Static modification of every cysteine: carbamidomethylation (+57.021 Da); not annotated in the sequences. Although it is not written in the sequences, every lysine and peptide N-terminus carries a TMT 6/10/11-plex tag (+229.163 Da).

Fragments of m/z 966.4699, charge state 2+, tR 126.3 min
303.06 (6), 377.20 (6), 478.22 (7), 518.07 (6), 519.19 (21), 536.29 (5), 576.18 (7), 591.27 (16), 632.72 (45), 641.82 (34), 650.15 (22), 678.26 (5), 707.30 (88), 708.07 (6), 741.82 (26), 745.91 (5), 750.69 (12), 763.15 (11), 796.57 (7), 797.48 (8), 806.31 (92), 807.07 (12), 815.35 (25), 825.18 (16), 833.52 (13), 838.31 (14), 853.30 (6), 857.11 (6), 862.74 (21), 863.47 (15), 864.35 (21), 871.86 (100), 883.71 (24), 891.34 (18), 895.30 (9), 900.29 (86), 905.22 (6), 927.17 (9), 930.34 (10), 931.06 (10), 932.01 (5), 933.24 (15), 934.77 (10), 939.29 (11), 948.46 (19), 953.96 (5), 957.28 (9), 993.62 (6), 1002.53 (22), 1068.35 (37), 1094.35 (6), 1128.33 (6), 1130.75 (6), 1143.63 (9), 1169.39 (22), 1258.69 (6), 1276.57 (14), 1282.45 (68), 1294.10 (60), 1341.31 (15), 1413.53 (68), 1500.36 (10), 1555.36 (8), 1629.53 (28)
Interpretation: FTLSCTETLMSELGN (confident, 99%)
Modified residues: only the fixed ones; Elemental formula: C79[13C]4H135N18[15N]O29S2; Share of listed intensity explained: 30%; Bonds covered: 11 of 14; Species: Mus musculus; Cleavage: one end was not made by the enzyme; Order not fixed by the main ion series: S11-E12, L13-N15
Marked peaks: 1282.45 = b9; 1413.53 = b10; 1068.35 = b7; 1629.53 = b12; 650.15 = y6; 1169.39 = b8; 519.19 = y5; 864.35 = y8; 591.27 = b3; 1341.31 = y12; 838.31 = b5; 763.15 = y7; 939.29 = b6; 957.28 = precursor-H2O 2+; 478.22 = b2; 1094.35 = y10; 303.06 = y3; 377.20 = b1; 678.26 = b4

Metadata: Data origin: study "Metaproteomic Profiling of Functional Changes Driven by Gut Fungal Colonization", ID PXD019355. Taxon: Mus musculus. Gnotobiotic mice were colonized with a bacterial consortium, a fungal consortium, both, or kept germ-free to study how gut fungi change the host proteome. Jejunal tissue was analysed with TMT 6-plex labelling, with several samples mixed in each run. Sample conditions: material: jejunal tissue. Digestion protease: trypsin. Note that the data were acquired on Orbitrap Fusion Lumos with CID fragmentation. Low-resolution MS/MS; allow 0.5 m/z on fragment masses.